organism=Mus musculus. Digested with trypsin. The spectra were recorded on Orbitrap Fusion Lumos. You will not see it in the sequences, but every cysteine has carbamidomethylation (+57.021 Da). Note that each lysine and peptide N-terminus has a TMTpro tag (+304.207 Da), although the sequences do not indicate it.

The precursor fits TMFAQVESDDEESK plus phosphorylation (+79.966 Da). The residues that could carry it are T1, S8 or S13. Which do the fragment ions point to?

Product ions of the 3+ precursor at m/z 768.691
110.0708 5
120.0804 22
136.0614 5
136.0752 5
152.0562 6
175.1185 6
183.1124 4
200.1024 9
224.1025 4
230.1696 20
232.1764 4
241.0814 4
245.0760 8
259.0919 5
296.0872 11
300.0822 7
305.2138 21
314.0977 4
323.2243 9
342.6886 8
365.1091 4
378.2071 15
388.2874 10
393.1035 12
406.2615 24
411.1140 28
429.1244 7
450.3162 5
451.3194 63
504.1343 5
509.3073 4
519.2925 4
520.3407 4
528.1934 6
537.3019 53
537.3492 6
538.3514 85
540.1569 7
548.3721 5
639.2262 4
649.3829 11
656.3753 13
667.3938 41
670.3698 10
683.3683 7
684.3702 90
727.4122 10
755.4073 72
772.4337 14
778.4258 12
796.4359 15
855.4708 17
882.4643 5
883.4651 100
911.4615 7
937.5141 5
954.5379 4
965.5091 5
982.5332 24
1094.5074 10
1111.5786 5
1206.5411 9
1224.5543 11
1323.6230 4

The assignment to S8 agrees with y2 at 538.3514, y3 at 667.3938 and y4 at 796.4359, while the assignment to S13 does not. On the basis of b3 at 684.3702, b4 at 755.4073 and b5 at 883.4651, the site that fits is S8, not T1. The site is S8, that is, TMFAQVES[Phospho]DDEESK.

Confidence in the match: very strong, 99%
Assignments: 883.4651 b5; 684.3702 b3; 538.3514 y2; 755.4073 b4; 451.3194 y1; 537.3019 b2; 667.3938 y3; 982.5332 b6; 406.2615 b1; 120.0804 immonium F; 305.2138 cleaved tag; 855.4708 a5; 796.4359 y4; 656.3753 a3; 778.4258 y4-H2O; 1224.5543 y8-H3PO4; 649.3829 y3-H2O; 727.4122 a4; 200.1024 internal-AQ; 245.0760 internal-DE; 911.4615 y5; 1111.5786 b7; 965.5091 b6-NH3; 259.0919 internal-EE; 241.0814 internal-EE-H2O; 520.3407 y2-H2O; 954.5379 a6; 519.2925 b2-H2O; 509.3073 a2; 1323.6230 y9-H3PO4